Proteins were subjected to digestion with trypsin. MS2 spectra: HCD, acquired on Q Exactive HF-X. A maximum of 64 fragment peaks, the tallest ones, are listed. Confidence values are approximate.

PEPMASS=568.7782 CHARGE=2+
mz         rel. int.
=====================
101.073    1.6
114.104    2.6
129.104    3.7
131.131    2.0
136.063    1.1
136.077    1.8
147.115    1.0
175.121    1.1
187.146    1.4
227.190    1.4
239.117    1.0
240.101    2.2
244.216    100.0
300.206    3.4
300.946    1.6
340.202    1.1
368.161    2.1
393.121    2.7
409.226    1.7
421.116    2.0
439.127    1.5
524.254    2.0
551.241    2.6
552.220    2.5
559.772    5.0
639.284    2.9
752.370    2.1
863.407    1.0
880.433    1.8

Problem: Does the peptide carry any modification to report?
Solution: No, there is none to report.

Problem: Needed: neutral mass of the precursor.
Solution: (m/z − 1.00728) × 2 = 1135.542 Da.

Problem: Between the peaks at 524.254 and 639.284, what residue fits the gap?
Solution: The gap amounts to 115.030; the matching residue is aspartate (D) at residue mass 115.027.

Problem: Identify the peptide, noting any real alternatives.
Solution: QQQLDDAYR
Assignment confidence: confident
Not ruled out: none close

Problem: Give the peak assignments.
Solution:
- y1, 175.121
- y3, 409.226
- y4, 524.254
- y5, 639.284
- y6, 752.370
- y7, 880.433
- y7-NH3, 863.407
- b2-H2O, 239.117
- b2-NH3, 240.101
- b3-NH3, 368.161
- a1, 101.073
- p-H2O++, 559.772
- imm(Y), 136.077

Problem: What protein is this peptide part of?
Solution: Tetratricopeptide repeat protein (KII88_07715, A0AB35G0Z8, Leuconostoc gelidum), residues 253 to 261; it is shared, with other genes numbering 2.

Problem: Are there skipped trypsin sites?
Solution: None.

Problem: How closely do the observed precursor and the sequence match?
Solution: The calculated m/z comes out at 568.7702, for an error of +14.1 ppm.